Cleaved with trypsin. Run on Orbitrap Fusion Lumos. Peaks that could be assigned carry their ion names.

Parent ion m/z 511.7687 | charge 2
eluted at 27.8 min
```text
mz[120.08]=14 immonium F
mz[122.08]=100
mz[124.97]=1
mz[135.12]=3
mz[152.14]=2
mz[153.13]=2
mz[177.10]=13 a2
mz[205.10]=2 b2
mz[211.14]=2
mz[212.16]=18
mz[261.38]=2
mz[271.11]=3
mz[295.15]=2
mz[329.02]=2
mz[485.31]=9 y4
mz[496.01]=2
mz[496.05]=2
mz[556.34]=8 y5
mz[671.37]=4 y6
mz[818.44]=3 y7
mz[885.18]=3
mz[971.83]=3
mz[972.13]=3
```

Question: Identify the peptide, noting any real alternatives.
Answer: {"GFFDAPLQK": "very high"}

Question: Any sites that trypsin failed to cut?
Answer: No, none.